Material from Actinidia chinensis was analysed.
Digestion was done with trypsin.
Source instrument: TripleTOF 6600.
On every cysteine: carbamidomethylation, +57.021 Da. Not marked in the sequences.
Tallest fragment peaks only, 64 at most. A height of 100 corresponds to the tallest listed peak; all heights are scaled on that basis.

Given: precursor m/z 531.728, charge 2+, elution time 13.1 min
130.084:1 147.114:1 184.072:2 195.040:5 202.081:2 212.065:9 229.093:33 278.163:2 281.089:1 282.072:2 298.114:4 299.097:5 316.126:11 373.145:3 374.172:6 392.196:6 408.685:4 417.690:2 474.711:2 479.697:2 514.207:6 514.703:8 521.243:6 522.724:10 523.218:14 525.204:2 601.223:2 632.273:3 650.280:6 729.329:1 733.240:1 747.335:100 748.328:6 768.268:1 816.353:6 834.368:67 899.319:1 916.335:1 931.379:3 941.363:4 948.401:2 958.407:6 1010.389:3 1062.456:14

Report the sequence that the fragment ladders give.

A neutral mass of 1061.441 Da follows from the precursor at m/z 531.728 with charge 2+.

Reading the y ions from the C-terminus, with water plus a proton (19.018) as the start:
y1 147.114: +128.096 = K
y3 392.196: +245.082 = tentatively M + N, order unknown
y4 521.243: +129.047 = E
y5 650.280: +129.037 = E
y6 747.335: +97.055 = P
y7 834.368: +87.033 = S
y8 948.401: +114.033 = N
From the last y ion to the intact peptide (MH+): 114.05 = N

The b series goes from the N-terminus, and its starting value is a proton (1.007):
b2 229.093: +228.086 = tentatively M + P, or N + N, order unknown
b3 316.126: +87.033 = S
b? 916.335: +600.209 = a gap that this step does not resolve
How far from the last b ion to MH+ minus water? 128.10 = K

Result: NNSPEE[245.082]K, incomplete where a mass is shown.

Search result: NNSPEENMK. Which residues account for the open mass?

245.082 Da is NM, whose residues add up to 245.083.
Peptide mass: 1061.445 Da (calculated).

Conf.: 0.99
Labelled peaks: 747.335 is y_6, 834.368 is y_7, 229.093 is b_2, 1062.456 is prec, 523.218 is prec-NH3^2+, 316.126 is b_3, 522.724 is prec-H2O^2+, 212.065 is b_2-NH3, 392.196 is y_3, 521.243 is y_4, 650.280 is y_5, 816.353 is y_7-H2O, 374.172 is y_6^2+, 299.097 is b_3-NH3, 298.114 is b_3-H2O, 408.685 is y_7-H2O^2+, 931.379 is y_8-NH3, 632.273 is y_5-H2O, 184.072 is internal NS-H2O, 202.081 is internal NS, 417.690 is y_7^2+, 948.401 is y_8, 474.711 is y_8^2+, 525.204 is b_5-NH3, 729.329 is y_6-H2O, 768.268 is b_7-NH3, 899.319 is b_8-NH3, 130.084 is y_1-NH3, 147.114 is y_1, 916.335 is b_8